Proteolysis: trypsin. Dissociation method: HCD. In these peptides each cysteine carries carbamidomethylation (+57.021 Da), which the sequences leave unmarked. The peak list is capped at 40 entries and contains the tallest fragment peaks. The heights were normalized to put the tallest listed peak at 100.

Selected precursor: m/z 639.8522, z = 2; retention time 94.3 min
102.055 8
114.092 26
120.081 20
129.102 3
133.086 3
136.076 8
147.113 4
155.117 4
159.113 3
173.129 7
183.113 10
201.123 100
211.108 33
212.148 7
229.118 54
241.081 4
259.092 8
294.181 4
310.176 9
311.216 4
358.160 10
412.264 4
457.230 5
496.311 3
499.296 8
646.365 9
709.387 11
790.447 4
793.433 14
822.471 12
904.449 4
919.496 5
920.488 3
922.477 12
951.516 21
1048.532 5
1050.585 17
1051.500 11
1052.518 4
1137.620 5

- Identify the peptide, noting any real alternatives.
  [Acetyl]-VSVELTNSLFK - 99%

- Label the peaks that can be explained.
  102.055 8 E immonium
114.092 26 a1
120.081 20 F immonium
129.102 3 y1-H2O
133.086 3 unassigned
136.076 8 unassigned
147.113 4 y1
155.117 4 unassigned
159.113 3 unassigned
173.129 7 unassigned
183.113 10 unassigned
201.123 100 a2
211.108 33 b2-H2O
212.148 7 unassigned
229.118 54 b2
241.081 4 unassigned
259.092 8 unassigned
294.181 4 y2
310.176 9 b3-H2O
311.216 4 unassigned
358.160 10 unassigned
412.264 4 unassigned
457.230 5 b4
496.311 3 unassigned
499.296 8 unassigned
646.365 9 unassigned
709.387 11 y6
790.447 4 unassigned
793.433 14 unassigned
822.471 12 y7
904.449 4 unassigned
919.496 5 unassigned
920.488 3 unassigned
922.477 12 unassigned
951.516 21 y8
1048.532 5 unassigned
1050.585 17 y9
1051.500 11 unassigned
1052.518 4 unassigned
1137.620 5 y10

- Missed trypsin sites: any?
  Zero missed sites.

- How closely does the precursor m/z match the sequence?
  From the calculated m/z, 639.8506, an error of +2.4 ppm follows.

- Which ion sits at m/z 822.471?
  Identity of m/z 822.471: y7 - the last 7 residues (LTNSLFK), charge 1+.